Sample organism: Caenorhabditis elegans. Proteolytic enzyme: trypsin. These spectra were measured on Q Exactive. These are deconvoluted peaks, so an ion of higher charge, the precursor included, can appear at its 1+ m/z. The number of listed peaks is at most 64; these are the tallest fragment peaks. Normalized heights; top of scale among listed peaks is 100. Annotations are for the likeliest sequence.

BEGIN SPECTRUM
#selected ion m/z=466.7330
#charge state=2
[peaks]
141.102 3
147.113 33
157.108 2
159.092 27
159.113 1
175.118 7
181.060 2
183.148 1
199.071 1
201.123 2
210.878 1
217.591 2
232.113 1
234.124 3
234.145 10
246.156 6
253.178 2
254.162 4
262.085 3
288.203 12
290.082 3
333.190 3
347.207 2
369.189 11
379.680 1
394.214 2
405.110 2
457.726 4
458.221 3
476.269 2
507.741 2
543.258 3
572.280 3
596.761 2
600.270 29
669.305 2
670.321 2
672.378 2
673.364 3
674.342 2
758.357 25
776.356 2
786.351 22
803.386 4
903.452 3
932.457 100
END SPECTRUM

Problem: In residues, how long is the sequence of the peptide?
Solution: 8 residues.

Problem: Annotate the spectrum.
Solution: {"y1": 147.113, "immonium W": 159.092, "b2": 254.162, "y2": 333.190, "b3": 369.189, "y7-18^2+": 379.680, "p-18^2+": 457.726, "p-17^2+": 458.221, "b5": 543.258, "a6": 572.280, "b6": 600.270, "y7-18": 758.357, "y7": 776.356, "b7": 786.351, "p": 932.457}

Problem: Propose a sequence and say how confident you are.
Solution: RPDSSGWK (almost certain, 99%)

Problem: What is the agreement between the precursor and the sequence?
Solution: Error in ppm: +0.3 (calculated m/z 466.7329).

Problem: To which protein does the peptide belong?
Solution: Acetyl-CoA carboxylase (pod-2, H2L0M0), residues 1075 to 1082.

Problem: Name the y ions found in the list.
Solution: y1, y2 and y7.